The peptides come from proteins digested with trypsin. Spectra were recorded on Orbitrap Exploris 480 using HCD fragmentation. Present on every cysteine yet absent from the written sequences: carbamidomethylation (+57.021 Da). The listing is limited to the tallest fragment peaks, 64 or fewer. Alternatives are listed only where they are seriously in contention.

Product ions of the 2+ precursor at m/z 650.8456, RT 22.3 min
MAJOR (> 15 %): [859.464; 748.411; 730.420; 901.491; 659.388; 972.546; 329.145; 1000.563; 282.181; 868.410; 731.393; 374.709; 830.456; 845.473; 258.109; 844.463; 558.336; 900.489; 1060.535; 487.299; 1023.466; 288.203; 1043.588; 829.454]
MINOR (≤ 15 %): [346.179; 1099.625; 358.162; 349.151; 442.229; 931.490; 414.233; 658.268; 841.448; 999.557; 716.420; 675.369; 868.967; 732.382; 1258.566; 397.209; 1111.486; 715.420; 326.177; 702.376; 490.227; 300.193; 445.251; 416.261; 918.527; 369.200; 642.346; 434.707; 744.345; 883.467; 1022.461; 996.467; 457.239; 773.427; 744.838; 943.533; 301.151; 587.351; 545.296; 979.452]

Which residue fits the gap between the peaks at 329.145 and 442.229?
It works out to 113.084, which fits leucine or isoleucine (L/I) (residue mass 113.084).

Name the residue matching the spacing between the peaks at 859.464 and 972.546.
A difference of 113.082 is observed; it matches leucine or isoleucine (L/I), residue mass 113.084.

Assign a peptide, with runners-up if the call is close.
GAEALEATAAQLR
Chance of being right: 99%
Not ruled out: nothing close

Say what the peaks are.
b3 at 258.11, y2 at 288.20, a4 at 301.15, b4 at 329.15, a5 at 414.23, y3 at 416.26, b5 at 442.23, y4 at 487.30, y5 at 558.34, y6 at 659.39, y7 at 730.42, y8-H2O at 841.45, y8 at 859.46, y9 at 972.55, b11-NH3 at 996.47, y10 at 1043.59
Another precursor seems to contribute: VTVVANGIQEIR (2+, m/z 649.88): b3 at 300.19, y7 at 829.45, y8 at 900.49, y9 at 999.56